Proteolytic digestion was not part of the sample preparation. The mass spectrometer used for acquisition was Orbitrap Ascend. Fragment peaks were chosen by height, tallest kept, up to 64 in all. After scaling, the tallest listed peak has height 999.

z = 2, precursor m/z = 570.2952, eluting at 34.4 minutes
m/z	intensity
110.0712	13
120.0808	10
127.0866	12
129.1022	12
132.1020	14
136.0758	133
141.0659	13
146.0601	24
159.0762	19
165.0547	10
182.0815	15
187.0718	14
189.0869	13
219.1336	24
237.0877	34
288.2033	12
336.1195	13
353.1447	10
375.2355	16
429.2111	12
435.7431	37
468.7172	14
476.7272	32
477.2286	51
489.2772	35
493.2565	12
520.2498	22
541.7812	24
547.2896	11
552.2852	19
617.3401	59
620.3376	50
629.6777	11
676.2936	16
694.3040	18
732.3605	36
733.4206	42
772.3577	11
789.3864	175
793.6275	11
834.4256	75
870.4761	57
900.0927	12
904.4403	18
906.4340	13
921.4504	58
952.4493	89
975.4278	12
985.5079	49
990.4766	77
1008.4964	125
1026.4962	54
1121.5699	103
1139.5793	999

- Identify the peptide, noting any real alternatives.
  GPDHLRSASSL (99%)

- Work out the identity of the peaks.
    110.0712 Imm-H
  127.0866 a2+
  132.1020 y1+
  219.1336 y2+
  435.7431 y8++
  493.2565 y9++
  520.2498 b5+
  541.7812 y10++
  620.3376 y6+
  733.4206 y7+
  834.4256 b8+
  870.4761 y8+
  904.4403 b9-NH3+
  921.4504 b9+
  985.5079 y9+
  990.4766 b10-H2O+
  1008.4964 b10+
  1139.5793 p+